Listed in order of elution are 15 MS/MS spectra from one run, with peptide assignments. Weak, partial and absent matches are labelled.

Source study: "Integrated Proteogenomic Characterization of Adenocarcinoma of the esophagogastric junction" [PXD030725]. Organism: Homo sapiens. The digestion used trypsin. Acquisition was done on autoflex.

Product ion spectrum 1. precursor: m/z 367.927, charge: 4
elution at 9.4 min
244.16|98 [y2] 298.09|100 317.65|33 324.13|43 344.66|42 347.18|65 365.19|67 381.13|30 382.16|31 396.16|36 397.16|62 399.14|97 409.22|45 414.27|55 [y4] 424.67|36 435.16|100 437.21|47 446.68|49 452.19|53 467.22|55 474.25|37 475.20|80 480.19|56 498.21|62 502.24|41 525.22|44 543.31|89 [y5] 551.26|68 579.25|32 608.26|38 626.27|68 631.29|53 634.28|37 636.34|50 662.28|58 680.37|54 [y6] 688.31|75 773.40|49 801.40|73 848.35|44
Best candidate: YTC(+57.02)HVQHEGLPK
Conf.: likely, 75%
Not ruled out: -

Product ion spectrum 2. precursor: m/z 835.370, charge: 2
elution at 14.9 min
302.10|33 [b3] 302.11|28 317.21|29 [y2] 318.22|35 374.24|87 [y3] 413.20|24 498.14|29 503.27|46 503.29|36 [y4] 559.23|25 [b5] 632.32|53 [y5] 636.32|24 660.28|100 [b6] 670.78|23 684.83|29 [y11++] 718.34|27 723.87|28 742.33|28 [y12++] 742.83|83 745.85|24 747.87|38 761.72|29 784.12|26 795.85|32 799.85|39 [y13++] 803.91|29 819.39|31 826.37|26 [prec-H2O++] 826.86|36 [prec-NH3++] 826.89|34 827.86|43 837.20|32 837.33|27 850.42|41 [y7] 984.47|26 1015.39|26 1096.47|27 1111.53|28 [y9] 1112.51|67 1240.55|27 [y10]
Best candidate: ADDKETC(+57.02)FAEEGK(+42.01)K
Conf.: likely, 65%
Not ruled out: ADDKETC(+57.02)FAEEGKK(+42.01) (long shot, 25%)

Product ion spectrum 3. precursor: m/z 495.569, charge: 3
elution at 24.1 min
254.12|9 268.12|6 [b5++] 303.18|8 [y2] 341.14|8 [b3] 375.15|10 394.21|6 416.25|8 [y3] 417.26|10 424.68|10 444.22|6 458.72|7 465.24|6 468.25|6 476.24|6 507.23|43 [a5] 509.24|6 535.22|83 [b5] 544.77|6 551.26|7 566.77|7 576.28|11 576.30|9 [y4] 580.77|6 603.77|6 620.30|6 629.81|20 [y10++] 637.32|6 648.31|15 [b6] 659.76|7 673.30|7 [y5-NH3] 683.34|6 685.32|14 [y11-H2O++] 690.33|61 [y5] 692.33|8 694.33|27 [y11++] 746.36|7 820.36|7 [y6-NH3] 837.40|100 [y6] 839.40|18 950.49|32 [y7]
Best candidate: PENGHIFNC(+57.02)IQR
Conf.: near certain, 99%
Not ruled out: -
Share of listed intensity explained: 71%

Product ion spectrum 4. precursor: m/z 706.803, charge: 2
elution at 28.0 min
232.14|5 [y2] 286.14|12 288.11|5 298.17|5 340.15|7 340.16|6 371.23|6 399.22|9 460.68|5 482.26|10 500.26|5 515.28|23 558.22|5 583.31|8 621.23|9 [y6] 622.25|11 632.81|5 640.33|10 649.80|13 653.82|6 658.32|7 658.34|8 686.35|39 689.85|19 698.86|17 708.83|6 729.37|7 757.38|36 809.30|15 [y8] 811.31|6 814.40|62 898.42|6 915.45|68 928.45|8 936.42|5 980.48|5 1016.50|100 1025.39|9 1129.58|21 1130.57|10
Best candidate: GFIASQGMGN(+0.98)GC(+57.02)GR
Conf.: long shot, 35%
Not ruled out: -

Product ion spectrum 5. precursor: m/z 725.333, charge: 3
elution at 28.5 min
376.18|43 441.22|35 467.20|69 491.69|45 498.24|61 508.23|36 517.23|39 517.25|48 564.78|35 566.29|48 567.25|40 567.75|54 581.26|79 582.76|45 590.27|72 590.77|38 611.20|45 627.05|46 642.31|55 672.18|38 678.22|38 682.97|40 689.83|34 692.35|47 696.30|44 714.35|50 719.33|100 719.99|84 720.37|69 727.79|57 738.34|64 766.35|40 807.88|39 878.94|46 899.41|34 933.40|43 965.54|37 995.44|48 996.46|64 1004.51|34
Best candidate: unassigned

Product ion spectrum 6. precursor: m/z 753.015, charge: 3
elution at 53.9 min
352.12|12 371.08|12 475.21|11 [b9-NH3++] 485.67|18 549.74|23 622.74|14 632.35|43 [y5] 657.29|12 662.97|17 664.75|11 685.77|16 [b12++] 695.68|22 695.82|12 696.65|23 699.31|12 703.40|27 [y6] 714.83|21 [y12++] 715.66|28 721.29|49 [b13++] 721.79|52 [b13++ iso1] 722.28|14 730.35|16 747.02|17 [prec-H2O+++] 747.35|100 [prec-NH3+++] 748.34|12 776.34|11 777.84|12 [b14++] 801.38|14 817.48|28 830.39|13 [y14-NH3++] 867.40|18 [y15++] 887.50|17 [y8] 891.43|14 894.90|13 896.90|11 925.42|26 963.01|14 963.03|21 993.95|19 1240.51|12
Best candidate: IGTHN(+0.98)GTFHC(+57.02)DEALAC(+57.02)ALLR
Conf.: likely, 80%
Not ruled out: -

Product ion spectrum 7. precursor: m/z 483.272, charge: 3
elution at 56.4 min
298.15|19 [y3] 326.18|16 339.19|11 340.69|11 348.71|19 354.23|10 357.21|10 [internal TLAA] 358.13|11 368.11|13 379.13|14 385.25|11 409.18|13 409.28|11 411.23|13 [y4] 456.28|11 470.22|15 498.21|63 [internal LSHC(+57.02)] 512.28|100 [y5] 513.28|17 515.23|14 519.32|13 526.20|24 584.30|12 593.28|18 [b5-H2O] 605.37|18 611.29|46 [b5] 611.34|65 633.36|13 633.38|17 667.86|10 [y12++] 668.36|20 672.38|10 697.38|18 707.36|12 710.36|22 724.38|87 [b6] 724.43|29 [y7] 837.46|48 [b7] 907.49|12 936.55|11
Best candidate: LLSHC(+57.02)LLVTLAAH
Conf.: near certain, 99%
Not ruled out: -
Share of listed intensity explained: 49%

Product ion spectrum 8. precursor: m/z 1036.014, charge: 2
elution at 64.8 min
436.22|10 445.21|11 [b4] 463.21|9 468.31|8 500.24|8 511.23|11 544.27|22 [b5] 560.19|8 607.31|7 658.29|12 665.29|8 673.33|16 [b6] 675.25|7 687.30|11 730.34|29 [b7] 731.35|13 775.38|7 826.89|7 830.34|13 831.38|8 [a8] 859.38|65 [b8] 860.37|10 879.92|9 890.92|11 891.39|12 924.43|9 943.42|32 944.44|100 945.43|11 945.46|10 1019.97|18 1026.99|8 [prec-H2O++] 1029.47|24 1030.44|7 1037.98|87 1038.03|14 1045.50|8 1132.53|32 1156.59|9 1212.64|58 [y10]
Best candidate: AIEMVEGEPPYLNENPLR
Conf.: likely, 65%
Not ruled out: -

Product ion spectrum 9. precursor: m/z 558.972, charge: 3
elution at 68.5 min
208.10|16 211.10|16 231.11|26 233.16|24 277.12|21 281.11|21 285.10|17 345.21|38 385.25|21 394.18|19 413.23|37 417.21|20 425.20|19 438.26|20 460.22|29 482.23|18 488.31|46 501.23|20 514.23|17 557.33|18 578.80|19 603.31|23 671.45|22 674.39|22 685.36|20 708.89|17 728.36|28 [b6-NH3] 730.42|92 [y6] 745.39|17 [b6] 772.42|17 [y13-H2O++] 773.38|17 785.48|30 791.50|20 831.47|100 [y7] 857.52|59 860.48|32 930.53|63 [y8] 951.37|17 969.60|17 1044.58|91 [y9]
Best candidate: LQEFLNVTSVHLFK
Conf.: likely, 80%
Not ruled out: -

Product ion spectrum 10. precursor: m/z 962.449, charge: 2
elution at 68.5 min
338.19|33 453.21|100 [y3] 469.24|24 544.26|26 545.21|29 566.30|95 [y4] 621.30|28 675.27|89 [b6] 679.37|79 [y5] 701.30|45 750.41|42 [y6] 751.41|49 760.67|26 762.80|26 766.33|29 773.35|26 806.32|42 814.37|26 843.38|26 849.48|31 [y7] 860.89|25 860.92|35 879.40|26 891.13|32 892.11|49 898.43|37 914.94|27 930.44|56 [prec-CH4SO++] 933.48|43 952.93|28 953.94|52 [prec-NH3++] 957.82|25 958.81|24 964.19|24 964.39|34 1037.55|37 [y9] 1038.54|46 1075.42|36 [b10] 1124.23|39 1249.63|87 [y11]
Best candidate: IGENM(+15.99)NPDGMVALLDYR
Conf.: very likely, 90%
Not ruled out: -
Share of listed intensity explained: 43%

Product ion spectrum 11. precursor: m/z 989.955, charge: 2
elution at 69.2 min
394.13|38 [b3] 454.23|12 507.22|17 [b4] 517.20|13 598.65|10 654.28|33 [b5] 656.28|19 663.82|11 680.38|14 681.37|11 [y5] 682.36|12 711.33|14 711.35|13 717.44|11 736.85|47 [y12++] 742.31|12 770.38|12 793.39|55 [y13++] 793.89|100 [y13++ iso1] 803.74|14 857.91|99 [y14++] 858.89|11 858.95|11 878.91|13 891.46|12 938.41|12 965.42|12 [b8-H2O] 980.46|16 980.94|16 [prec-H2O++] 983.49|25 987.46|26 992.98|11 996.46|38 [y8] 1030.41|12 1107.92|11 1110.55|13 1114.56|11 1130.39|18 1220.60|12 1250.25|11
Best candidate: C(+47.98)LELFSELAEDKENYK
Conf.: toss-up, 40%
Not ruled out: -

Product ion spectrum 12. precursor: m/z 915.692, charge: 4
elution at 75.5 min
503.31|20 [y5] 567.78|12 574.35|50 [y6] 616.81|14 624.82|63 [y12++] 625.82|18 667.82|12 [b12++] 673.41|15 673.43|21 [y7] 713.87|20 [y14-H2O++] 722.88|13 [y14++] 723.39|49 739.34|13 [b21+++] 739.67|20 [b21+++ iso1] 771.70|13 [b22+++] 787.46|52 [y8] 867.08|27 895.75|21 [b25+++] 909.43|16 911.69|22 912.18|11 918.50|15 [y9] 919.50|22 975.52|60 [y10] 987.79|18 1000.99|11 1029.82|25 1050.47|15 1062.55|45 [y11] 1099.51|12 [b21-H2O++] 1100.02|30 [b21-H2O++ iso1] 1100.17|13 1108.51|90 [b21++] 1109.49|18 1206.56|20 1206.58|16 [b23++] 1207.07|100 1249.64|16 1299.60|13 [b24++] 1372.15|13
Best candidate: LGVHPLSC(+47.98)HGWVLGEHGDSSVPVWSGMNVAGVSLK
Conf.: long shot, 30%
Not ruled out: -

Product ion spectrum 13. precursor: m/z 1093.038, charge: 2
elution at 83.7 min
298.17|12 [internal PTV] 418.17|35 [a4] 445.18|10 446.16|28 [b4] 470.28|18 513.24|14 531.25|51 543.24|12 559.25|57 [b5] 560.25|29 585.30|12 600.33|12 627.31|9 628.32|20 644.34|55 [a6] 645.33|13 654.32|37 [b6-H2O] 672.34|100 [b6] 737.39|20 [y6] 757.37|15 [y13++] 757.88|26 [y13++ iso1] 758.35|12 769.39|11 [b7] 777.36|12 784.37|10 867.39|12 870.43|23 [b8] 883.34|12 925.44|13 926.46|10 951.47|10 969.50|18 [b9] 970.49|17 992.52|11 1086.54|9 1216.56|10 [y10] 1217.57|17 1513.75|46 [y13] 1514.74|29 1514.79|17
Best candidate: SN(+0.98)GWILPTVYQGMYNAITR
Conf.: likely, 80%
Not ruled out: -

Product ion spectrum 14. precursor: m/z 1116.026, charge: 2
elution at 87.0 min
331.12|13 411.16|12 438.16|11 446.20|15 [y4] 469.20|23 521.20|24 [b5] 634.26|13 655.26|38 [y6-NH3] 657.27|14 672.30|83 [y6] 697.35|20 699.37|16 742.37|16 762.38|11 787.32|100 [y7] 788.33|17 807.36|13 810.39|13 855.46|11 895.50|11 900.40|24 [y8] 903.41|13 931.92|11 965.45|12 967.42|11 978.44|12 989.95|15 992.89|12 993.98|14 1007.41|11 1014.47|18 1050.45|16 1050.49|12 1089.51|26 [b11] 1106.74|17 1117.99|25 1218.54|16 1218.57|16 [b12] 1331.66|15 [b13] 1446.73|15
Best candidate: GYQGDPSSALLELLDPEQNAN
Conf.: very likely, 90%
Not ruled out: -
Share of listed intensity explained: 43%

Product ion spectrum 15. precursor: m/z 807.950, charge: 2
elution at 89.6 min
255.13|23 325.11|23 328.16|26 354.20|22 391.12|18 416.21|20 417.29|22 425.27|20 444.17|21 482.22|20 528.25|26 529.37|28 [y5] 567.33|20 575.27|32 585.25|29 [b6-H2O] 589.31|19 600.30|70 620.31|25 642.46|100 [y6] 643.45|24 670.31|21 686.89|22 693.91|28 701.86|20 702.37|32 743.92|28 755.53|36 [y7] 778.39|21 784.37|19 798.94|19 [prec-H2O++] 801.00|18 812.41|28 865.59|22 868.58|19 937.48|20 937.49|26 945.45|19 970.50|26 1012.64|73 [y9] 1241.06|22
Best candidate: ETSGN(+0.98)LEQLLLAVVK
Conf.: likely, 70%
Not ruled out: ETSGNLEQLLLAVVK picked at isotope +1 (long shot, 10%)